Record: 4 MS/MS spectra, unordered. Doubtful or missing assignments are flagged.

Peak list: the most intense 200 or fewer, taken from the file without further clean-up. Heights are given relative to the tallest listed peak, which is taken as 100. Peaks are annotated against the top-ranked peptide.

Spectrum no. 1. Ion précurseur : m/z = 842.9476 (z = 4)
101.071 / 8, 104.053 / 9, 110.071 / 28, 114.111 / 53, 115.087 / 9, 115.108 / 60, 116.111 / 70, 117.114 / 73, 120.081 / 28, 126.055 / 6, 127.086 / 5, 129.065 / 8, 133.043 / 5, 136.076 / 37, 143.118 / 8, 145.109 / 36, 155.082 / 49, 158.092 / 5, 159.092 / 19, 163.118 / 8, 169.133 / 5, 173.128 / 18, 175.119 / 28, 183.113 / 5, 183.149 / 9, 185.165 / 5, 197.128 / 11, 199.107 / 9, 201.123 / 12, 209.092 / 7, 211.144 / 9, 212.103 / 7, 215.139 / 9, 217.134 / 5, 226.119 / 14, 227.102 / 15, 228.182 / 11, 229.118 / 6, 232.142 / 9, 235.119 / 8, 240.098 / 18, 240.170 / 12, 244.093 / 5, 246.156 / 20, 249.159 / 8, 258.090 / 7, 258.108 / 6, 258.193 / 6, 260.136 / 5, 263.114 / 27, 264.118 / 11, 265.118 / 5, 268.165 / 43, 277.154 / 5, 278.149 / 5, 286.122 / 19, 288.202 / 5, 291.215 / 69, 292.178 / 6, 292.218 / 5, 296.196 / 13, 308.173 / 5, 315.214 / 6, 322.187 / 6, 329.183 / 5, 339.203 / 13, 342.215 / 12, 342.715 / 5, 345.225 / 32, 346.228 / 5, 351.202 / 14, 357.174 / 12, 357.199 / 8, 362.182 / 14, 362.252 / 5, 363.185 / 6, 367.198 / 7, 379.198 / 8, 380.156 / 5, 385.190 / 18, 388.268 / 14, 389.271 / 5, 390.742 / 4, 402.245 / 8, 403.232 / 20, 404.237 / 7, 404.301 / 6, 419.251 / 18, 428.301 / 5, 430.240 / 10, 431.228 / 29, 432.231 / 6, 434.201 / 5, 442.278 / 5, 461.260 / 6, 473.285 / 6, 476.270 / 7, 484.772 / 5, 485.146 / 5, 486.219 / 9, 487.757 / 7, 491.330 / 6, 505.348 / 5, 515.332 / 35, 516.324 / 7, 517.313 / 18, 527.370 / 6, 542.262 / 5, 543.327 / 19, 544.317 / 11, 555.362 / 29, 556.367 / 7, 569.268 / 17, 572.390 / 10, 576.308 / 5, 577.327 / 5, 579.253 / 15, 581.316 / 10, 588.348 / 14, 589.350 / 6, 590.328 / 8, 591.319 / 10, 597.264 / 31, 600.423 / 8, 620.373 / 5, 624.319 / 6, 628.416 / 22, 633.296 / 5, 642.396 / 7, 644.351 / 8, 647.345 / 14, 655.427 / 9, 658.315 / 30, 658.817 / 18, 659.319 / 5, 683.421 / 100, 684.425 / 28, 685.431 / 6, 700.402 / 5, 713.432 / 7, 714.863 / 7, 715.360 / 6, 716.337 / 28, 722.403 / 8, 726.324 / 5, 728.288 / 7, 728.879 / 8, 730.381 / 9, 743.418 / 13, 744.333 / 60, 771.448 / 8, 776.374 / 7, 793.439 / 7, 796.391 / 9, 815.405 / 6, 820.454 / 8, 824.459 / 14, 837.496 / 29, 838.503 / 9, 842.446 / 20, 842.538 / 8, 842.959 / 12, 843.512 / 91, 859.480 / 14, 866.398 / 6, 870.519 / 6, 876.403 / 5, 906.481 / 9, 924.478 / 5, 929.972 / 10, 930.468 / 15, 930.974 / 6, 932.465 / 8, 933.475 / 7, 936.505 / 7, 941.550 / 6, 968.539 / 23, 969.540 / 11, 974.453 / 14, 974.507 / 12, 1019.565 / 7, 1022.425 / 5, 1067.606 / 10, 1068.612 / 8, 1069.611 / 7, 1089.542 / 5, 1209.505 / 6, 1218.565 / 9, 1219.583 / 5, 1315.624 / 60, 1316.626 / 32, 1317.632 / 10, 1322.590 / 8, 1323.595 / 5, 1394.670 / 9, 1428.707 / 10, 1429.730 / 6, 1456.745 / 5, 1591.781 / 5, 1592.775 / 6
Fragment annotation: 683.421 [b5+]; 117.114 [reporter ion]; 116.111 [reporter ion]; 291.215 [y1+]; 1315.624 [y10+]; 115.108 [reporter ion]; 114.111 [reporter ion]; 268.165 [int. PGI]; 136.076 [Y immonium]; 145.109 [tag ion]; 345.225 [b2+]; 1316.626 [y10+ M+1]; 658.315 [y10++]; 431.228 [int. PGIY]; 837.496 [b7+]; 555.362 [b4+]; 684.425 [b5+ M+1]; 968.539 [b8+]; 403.232 [y2-NH3+]; 286.122 [int. PGM]; 517.313 [y3+]; 658.817 [y10++ M+1]; 385.190 [int. PGMV]; 930.468 [y15++ M+1]; 588.348 [y4+]; 859.480 [y6+]; 339.203 [int. PLQ]; 974.507 [y7+]; 969.540 [b8+ M+1]; 544.317 [int. PGIYI]; 1067.606 [b9+]; 1428.707 [y11+]; 430.240 [y6++]; 1317.632 [y10+ M+2]; 929.972 [y15++]; 838.503 [b7+ M+1]; 104.053 [M immonium]; 232.142 [b1+]; 655.427 [a5+]; 796.391 [y12++]; 1218.565 [y9+]; 402.245 [y2-H2O+]; 1068.612 [b9+ M+1]; 101.071 [Q immonium]; 556.367 [b4+ M+1]; 1069.611 [b9+ M+2]; 404.237 [y2-NH3+ M+1]; 714.863 [y11++]; 487.757 [y7++]; 728.288 [int. PEDDRD]; 930.974 [y15++ M+2]; 685.431 [b5+ M+2]; 624.319 [int. PLQPGM]; 527.370 [a4+]; 715.360 [y11++ M+1]; 1592.775 [y12+ M+1]; 589.350 [y4+ M+1]; 432.231 [int. PGIY M+1]; 659.319 [y10++ M+2]; 292.218 [y1+ M+1]; 442.278 [b3+]; 1591.781 [y12+]; 1089.542 [y8+]; 346.228 [b2+ M+1]
Call: [iTRAQ4plex]-SLPLQPGMVITVEPGIYIPEDDRDAPEK[iTRAQ4plex] selected as M+1 - 0.99
Mods: an iTRAQ 4-plex tag on the N-terminus and an iTRAQ 4-plex tag on K28; Theoretical neutral mass: 3366.7625 Da; Matched intensity: 46%; Protein match: Xaa-Pro aminopeptidase 3 (Xpnpep3, B7ZMP1); Taxon: Mus musculus; Order not fixed by the main ion series: P6-G7, I10-E13, P14-I16, R23-D24, P26-E27

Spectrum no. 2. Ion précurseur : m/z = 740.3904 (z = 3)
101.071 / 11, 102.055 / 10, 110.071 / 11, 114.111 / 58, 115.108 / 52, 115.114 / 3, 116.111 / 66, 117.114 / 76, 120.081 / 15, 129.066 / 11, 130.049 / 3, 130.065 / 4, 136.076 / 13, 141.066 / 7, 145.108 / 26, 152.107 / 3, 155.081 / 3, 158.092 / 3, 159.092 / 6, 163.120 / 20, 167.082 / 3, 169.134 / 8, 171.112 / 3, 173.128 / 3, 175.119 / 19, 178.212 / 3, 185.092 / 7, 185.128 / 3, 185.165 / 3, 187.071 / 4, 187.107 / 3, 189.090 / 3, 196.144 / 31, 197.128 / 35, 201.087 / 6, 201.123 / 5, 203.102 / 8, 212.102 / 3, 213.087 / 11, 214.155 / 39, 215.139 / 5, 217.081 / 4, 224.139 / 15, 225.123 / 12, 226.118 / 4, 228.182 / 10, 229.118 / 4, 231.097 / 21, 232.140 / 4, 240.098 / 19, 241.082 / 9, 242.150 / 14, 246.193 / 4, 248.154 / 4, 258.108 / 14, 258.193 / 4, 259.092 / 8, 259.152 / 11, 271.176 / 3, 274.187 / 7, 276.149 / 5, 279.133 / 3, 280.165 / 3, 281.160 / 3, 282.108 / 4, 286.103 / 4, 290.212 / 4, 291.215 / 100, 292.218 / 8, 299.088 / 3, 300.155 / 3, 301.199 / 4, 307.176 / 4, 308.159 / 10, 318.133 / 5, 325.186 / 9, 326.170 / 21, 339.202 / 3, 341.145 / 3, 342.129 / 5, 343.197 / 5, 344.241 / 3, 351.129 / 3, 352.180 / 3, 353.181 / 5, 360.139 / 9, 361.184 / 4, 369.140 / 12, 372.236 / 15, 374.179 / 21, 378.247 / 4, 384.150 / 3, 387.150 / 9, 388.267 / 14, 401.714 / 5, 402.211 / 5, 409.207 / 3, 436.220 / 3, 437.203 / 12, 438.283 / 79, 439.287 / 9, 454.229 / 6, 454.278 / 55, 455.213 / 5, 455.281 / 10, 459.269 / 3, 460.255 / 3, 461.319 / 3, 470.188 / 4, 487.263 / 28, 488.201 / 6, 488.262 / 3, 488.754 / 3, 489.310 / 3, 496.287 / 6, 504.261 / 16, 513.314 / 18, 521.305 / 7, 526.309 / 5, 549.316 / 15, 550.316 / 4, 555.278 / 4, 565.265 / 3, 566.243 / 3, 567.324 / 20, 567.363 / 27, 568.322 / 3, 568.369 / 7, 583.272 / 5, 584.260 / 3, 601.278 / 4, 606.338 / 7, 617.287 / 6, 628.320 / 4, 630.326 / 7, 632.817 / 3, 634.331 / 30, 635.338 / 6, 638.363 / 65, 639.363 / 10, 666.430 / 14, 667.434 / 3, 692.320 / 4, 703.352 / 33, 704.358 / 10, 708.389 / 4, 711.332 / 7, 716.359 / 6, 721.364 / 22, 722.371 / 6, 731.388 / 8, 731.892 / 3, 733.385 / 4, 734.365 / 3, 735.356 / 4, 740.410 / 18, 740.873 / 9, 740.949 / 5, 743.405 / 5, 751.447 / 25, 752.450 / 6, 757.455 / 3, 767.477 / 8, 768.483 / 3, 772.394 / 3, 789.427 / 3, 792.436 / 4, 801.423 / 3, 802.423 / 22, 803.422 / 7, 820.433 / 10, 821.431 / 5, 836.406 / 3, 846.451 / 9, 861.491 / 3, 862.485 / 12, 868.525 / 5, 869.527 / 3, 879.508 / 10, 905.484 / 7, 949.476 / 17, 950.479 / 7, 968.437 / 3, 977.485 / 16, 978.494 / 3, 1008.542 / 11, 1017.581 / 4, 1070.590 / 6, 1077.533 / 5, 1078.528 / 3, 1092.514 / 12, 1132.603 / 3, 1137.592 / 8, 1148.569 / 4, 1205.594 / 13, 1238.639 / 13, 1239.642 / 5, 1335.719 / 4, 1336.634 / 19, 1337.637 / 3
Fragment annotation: 291.215 [y1+]; 117.114 [reporter ion]; 116.111 [reporter ion]; 114.111 [reporter ion]; 454.278 [y2+]; 115.108 [reporter ion]; 703.352 [b5-H2O+]; 634.331 [b4+]; 487.263 [b3+]; 567.363 [y3+]; 145.108 [tag ion]; 802.423 [b6-H2O+]; 721.364 [b5+]; 374.179 [b2+]; 949.476 [b7+]; 120.081 [F immonium]; 666.430 [y4+]; 136.076 [Y immonium]; 101.071 [Q immonium]; 259.152 [b1+]; 455.281 [y2+ M+1]; 704.358 [b5-H2O+ M+1]; 820.433 [b6+]; 102.055 [E immonium]; 767.477 [y5+]; 292.218 [y1+ M+1]; 568.369 [y3+ M+1]; 606.338 [a4+]; 803.422 [b6-H2O+ M+1]; 274.187 [y1-NH3+]; 950.479 [b7+ M+1]; 635.338 [b4+ M+1]; 1070.590 [y8+]; 722.371 [b5+ M+1]; 868.525 [y6+]; 1077.533 [b8+]; 821.431 [b6+ M+1]; 1148.569 [b9+]; 792.436 [a6+]; 459.269 [a3+]; 869.527 [y6+ M+1]; 1078.528 [b8+ M+1]; 667.434 [y4+ M+1]; 488.262 [b3+ M+1]; 768.483 [y5+ M+1]; 115.114 [reporter ion]
Call: [iTRAQ4plex]-NDLFSVEQASDTTVLYK[iTRAQ4plex] selected as M+1 - 0.99
Mods: an iTRAQ 4-plex tag on the N-terminus and an iTRAQ 4-plex tag on K17; Theoretical neutral mass: 2217.1409 Da; Matched intensity: 41%; Protein match: Maestro heat-like repeat family member 4 (Mroh4, G3X8W1); Taxon: Mus musculus; Order not fixed by the main ion series: S10-D11

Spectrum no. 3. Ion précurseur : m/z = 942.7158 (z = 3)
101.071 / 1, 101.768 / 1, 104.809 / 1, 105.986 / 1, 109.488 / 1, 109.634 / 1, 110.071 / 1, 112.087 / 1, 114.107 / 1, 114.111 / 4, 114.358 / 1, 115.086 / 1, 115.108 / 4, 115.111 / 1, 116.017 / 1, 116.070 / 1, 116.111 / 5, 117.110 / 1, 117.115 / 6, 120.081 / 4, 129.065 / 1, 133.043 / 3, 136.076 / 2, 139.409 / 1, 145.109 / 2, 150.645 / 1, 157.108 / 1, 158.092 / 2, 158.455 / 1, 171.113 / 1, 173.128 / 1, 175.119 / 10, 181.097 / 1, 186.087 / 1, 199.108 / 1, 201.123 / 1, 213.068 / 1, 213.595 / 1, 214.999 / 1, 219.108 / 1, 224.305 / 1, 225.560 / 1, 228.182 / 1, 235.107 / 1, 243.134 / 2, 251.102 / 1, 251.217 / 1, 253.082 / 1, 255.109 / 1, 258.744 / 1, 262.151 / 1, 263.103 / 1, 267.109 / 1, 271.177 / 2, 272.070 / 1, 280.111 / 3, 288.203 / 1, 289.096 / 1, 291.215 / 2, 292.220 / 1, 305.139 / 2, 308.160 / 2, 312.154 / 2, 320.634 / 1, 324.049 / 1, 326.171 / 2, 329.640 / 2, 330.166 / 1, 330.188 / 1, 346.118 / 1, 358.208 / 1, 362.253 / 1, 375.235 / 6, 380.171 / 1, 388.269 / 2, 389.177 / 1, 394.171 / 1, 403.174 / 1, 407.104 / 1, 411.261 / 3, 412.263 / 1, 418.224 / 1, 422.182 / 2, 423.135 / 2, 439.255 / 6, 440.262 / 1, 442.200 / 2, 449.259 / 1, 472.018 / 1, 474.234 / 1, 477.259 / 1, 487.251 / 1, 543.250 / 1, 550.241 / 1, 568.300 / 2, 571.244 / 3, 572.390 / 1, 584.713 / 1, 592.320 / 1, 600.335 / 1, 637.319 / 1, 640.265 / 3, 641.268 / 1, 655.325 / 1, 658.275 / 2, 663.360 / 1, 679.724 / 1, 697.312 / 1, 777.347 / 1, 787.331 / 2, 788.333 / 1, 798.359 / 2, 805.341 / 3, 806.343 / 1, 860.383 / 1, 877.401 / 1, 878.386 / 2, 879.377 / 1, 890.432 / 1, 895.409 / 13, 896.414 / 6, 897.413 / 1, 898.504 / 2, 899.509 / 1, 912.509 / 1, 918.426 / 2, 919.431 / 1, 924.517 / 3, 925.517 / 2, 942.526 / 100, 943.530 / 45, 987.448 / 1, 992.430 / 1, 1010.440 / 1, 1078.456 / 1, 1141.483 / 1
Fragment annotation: 895.409 [y7+]; 175.119 [y1+]; 117.115 [reporter ion]; 896.414 [y7+ M+1]; 116.111 [reporter ion]; 114.111 [reporter ion]; 120.081 [F immonium]; 115.108 [reporter ion]; 640.265 [b4-H2O+]; 805.341 [b5+]; 133.043 [C(cam) immonium]; 571.244 [b3+]; 658.275 [b4+]; 158.092 [y1-NH3+]; 787.331 [b5-H2O+]; 145.109 [tag ion]; 918.426 [b6+]; 442.200 [b2+]; 329.640 [b4++]; 422.182 [y3+]; 878.386 [y7-NH3+]; 423.135 [int. C[Carbamidomethyl]FN[Deamidated]]; 305.139 [b1+]; 798.359 [y6+]; 697.312 [y5+]; 403.174 [b5++]; 777.347 [a5+]; 110.071 [H immonium]; 262.151 [y2+]; 407.104 [int. C[Carbamidomethyl]MD]; 1141.483 [y9+]; 788.333 [b5-H2O+ M+1]; 897.413 [y7+ M+2]; 235.107 [int. SF]; 550.241 [y4+]; 112.087 [R-NH3 immonium]; 199.108 [int. PT]; 320.634 [b4-H2O++]; 806.343 [b5+ M+1]; 1010.440 [y8+]; 474.234 [int. PTFQ]; 543.250 [a3+]; 394.171 [b5-H2O++]; 919.431 [b6+ M+1]; 1078.456 [b7+]; 992.430 [y8-H2O+]; 877.401 [y7-H2O+]; 157.108 [y1-H2O+]; 263.103 [int. FN[Deamidated]]; 890.432 [a6+]; 641.268 [b4-H2O+ M+1]; 267.109 [y4-NH3++]; 115.111 [reporter ion]; 346.118 [int. GQC[Carbamidomethyl]]; 289.096 [int. QC[Carbamidomethyl]]; 181.097 [int. PT-H2O]; 186.087 [int. GQ]; 171.113 [int. PT-CO]; 101.071 [Q immonium]; 117.110 [reporter ion]; 114.107 [reporter ion]
Call: [iTRAQ4plex]-C[Carbamidomethyl]HESFLC[Carbamidomethyl]FN[Deamidated]GQC[Carbamidomethyl]MDPTFQC[Carbamidomethyl]SR - 0.80

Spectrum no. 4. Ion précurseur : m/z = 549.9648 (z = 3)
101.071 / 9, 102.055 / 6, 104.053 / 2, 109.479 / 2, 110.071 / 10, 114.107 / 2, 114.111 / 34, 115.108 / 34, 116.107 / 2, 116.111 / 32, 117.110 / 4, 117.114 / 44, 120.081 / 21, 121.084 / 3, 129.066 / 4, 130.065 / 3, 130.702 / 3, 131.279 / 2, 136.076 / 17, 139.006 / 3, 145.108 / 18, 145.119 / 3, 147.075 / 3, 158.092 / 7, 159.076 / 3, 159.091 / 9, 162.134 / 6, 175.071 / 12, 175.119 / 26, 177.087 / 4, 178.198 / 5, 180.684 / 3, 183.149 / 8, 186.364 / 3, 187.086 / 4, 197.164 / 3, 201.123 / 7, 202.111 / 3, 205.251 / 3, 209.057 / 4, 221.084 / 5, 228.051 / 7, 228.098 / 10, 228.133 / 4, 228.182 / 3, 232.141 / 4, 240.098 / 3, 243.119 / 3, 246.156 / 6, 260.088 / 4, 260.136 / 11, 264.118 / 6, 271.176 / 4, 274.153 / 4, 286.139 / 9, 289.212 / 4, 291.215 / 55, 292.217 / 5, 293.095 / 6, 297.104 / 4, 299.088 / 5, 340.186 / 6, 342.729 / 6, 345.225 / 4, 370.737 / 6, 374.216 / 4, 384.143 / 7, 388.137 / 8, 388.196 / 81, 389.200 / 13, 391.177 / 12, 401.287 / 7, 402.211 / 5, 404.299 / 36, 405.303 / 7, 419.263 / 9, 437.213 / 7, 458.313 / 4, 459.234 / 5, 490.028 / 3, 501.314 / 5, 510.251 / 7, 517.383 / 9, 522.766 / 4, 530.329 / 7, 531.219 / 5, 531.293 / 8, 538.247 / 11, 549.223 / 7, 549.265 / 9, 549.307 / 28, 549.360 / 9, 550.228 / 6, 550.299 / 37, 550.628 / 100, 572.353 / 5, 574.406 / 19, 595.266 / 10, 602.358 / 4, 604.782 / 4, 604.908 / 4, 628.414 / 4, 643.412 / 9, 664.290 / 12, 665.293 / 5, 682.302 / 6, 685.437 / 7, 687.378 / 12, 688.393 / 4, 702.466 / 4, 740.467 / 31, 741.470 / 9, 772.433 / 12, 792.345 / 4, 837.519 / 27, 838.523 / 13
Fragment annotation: 117.114 [reporter ion]; 115.108 [reporter ion]; 114.111 [reporter ion]; 116.111 [reporter ion]; 740.467 [y6+]; 837.519 [y7+]; 175.119 [y1+]; 120.081 [F immonium]; 145.108 [tag ion]; 838.523 [y7+ M+1]; 391.177 [b2+]; 664.290 [b5-H2O+]; 538.247 [b3+]; 260.136 [b1+]; 595.266 [b4+]; 741.470 [y6+ M+1]; 419.263 [y7++]; 643.412 [y5+]; 101.071 [Q immonium]; 530.329 [y4+]; 158.092 [y1-NH3+]; 510.251 [a3+]; 401.287 [y3+]; 370.737 [y6++]; 682.302 [b5+]; 102.055 [E immonium]; 340.186 [int. PLE]; 665.293 [b5-H2O+ M+1]; 792.345 [b6-H2O+]; 271.176 [y2-NH3+]; 117.110 [reporter ion]; 232.141 [a1+]; 121.084 [F immonium M+1]; 114.107 [reporter ion]; 116.107 [reporter ion]; 104.053 [M immonium]
Call: [iTRAQ4plex]-DMFGSQPPLELIR selected as M+1 - 0.99
Mods: an iTRAQ 4-plex tag on the N-terminus; Theoretical neutral mass: 1645.8620 Da; Matched intensity: 37%; Protein match: Dynein axonemal heavy chain 2 (Dnah2, P0C6F1); Taxon: Mus musculus; Order not fixed by the main ion series: none

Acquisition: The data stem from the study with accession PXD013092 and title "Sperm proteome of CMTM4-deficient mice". The biological source of the sample is Mus musculus. The sample: material: sperm; itraq mix: Cmtm4 knockout and wild type. The proteins underwent trypsin digestion. What were the spectra measured on? Q Exactive.